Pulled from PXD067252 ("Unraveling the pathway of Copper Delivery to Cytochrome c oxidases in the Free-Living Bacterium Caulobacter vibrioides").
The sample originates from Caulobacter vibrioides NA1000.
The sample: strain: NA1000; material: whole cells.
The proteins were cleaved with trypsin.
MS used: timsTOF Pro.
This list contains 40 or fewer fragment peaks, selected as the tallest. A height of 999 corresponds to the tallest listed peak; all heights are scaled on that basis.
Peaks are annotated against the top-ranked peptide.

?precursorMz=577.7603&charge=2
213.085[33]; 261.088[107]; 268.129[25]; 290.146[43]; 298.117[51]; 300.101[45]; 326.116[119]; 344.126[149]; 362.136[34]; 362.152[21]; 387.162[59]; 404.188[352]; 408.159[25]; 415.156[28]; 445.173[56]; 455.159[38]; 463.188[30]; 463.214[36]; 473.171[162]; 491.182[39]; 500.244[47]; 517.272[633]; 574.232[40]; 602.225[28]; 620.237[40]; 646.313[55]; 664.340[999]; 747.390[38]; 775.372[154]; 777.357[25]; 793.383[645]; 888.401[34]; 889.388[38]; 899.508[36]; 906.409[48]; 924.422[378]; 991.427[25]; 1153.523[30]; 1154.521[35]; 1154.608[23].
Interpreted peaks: 290.146 (y(2) +DR), 404.188 (y(3) +N), 517.272 (y(4) +L), 664.340 (y(5) +F), 793.383 (y(6) +Q[Deamidated]), 924.422 (y(7) +M), 362.136 (b(3) +ETM), 491.182 (b(4) +Q[Deamidated]), 387.162 (y(3)-NH3), 500.244 (y(4)-NH3), 775.372 (y(6)-H2O), 906.409 (y(7)-H2O), 213.085 (b(2)-H2O), 344.126 (b(3)-H2O), 473.171 (b(4)-H2O), 620.237 (b(5)-H2O), 463.188 (a(4)), 1154.521 (p), 261.088 (internal-MQ[Deamidated]), 408.159 (internal-MQ[Deamidated]F)
Likeliest peptide: ETMQ[Deamidated]FLNDR
P(correct): 0.99
Lower-ranked matches: none
Molecular formula: C48H75N13O18S; Monoisotopic mass: 1153.5074 Da; Intensity explained: 84%